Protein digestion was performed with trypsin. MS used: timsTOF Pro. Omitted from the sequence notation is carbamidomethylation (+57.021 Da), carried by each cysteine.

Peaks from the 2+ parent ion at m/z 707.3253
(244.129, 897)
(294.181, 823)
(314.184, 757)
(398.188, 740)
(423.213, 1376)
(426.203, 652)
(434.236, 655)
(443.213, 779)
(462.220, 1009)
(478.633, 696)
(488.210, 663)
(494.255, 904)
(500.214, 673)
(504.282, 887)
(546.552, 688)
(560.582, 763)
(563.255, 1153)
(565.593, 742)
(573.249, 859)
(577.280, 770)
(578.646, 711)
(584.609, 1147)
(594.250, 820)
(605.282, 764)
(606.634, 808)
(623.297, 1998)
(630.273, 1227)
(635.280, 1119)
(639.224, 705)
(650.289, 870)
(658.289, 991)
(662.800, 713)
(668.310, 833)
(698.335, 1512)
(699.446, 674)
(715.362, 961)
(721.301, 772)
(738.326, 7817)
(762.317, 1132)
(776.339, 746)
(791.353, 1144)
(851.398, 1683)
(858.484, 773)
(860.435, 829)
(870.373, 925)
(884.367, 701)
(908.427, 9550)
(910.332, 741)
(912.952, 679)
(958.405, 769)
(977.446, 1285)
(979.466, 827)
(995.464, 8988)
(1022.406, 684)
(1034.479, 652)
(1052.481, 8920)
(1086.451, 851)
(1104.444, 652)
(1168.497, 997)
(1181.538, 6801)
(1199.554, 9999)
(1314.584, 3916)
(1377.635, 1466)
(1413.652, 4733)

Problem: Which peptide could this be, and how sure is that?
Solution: VDFGSGIDEAEFK, probability 99%

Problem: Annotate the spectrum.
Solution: [(294.181, "y2"), (423.213, "y3"), (426.203, "y7(2+)"), (488.210, "b5-H2O"), (494.255, "y4"), (563.255, "b6"), (605.282, "y5-H2O"), (623.297, "y5"), (698.335, "parent-H2O(2+)"), (721.301, "y6-NH3"), (738.326, "y6"), (791.353, "b8"), (851.398, "y7"), (908.427, "y8"), (977.446, "y9-H2O"), (995.464, "y9"), (1034.479, "y10-H2O"), (1052.481, "y10"), (1181.538, "y11-H2O"), (1199.554, "y11"), (1314.584, "y12"), (1413.652, "parent")]

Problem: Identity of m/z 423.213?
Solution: The ion y3 accounts for m/z 423.213: the last 3 residues (EFK), charge 1+.

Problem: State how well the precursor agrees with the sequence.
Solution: We calculate m/z 707.3303, so the error is -7.0 ppm.

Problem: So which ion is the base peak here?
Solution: That's y11 at m/z 1199.554, in other words the last 11 residues (FGSGIDEAEFK), charge 1+.

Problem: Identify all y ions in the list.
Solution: y2, y3, y4, y5, y6, y7, y8, y9, y10, y11 and y12.